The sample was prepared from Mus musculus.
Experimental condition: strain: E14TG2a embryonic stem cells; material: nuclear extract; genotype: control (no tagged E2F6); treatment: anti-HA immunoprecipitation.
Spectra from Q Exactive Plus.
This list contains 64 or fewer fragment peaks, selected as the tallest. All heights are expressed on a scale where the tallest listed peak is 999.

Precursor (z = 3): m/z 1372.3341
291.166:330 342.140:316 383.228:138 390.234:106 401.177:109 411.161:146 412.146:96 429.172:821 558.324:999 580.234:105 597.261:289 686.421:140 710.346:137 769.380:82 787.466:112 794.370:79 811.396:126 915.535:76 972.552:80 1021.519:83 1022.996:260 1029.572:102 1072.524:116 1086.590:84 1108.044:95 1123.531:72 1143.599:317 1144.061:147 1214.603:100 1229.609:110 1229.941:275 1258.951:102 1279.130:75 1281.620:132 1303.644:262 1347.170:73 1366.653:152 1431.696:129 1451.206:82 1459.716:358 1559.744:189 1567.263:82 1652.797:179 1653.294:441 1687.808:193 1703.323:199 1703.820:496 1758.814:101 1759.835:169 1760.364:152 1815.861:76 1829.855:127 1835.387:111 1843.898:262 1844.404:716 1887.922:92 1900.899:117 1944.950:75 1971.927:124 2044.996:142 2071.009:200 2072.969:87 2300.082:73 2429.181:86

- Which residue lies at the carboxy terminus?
  K = lysine.

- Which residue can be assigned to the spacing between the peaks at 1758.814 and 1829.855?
  Observed 71.041, residue mass 71.037, matched to alanine (A).

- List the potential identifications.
  [Acetyl]-ANNSPALTGNSQPQHQAAAAVTQQQQQC[Carbamidomethyl]GGGGGATKPAVSGK
Confidence: near certain, 99%
Other possibilities: none close

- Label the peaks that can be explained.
  291.166 y3
342.140 b3
383.228 PALT internal
390.234 y4
401.177 a4
411.161 b4-H2O
412.146 b4-NH3
429.172 b4
558.324 y6
580.234 b6-NH3
597.261 b6
686.421 y7
710.346 b7
787.466 y8
794.370 b8-NH3
811.396 b8
915.535 y10
972.552 y11
1022.996 y21^2
1029.572 y12
1072.524 y22^2
1086.590 y13
1108.044 y23^2
1143.599 y14
1214.603 b24^2
1303.644 y15
1347.170 y28^2
1366.653 p-NH3^3
1431.696 y16
1451.206 y30-NH3^2
1459.716 y30^2
1559.744 b15
1567.263 y32^2
1652.797 y34^2
1653.294 y34^2 13C
1703.323 y35^2
1703.820 y35^2 13C
1758.814 b17
1759.835 y36^2
1760.364 y36^2 13C
1815.861 y19
1829.855 b18
1835.387 y38-NH3^2
1843.898 y38^2
1844.404 y38^2 13C
1900.899 b19
1971.927 b20
2044.996 y21
2071.009 b21
2300.082 b23

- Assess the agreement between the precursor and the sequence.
  With a calculated m/z of 1372.3284, the error comes to +4.1 ppm.